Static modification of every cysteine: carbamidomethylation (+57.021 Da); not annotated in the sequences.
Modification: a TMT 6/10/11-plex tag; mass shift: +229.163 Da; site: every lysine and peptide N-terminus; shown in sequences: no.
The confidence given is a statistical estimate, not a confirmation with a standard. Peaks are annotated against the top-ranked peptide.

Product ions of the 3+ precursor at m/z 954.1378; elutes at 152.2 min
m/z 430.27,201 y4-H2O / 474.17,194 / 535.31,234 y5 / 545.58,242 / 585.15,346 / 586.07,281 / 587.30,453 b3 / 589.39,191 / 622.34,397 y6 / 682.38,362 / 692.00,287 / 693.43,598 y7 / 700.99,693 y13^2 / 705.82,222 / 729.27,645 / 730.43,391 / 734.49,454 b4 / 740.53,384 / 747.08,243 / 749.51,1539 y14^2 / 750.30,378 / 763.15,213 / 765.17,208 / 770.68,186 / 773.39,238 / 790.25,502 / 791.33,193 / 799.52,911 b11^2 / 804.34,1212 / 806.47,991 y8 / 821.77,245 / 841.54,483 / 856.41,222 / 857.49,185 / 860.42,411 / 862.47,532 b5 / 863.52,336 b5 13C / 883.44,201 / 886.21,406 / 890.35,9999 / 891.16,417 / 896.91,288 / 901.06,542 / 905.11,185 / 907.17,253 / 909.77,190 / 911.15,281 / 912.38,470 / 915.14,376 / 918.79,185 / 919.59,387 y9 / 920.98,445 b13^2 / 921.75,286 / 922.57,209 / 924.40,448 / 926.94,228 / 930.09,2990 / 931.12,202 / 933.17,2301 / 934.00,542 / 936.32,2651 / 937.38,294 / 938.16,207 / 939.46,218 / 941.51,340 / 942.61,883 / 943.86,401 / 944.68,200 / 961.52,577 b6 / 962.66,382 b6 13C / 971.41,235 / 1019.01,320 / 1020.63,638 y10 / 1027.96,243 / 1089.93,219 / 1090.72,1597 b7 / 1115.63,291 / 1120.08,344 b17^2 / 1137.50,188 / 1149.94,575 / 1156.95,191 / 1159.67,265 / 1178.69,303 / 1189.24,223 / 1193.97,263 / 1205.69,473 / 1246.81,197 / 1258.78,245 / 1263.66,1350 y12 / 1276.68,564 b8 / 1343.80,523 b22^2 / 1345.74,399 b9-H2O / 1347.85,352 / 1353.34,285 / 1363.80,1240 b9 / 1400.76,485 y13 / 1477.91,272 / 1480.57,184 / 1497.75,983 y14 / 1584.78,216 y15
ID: DEIFQVQ(deam)WSPHNETILASSGTDR [85%] or DEIFQ(deam)VQWSPHNETILASSGTDR [10%]
These differ only in where the modification sits.
Molecular formula: C122[13C]4H191N32[15N]O43; Calculated mass: 2859.3878 Da; Mass error: +1.3 ppm; Intensity explained: 30%; Bonds covered: 16 of 22; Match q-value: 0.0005; Organism: Homo sapiens; Precursor neutral mass: 2859.392 Da

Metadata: Sample from Homo sapiens. Sample conditions: run type: fraction series; strain: Jurkat; material: cells; health: T-cell acute lymphoblastic leukemia cell line; time: 4 hours; tmt channels: vehicle (DMSO) x3, ALV1 1 µM, ALV2 1 µM; fraction: 17. Digestion protease: trypsin. Spectra were acquired by CID fragmentation; the instrument was Orbitrap Fusion Lumos. Fragment m/z values are accurate only to about 0.5.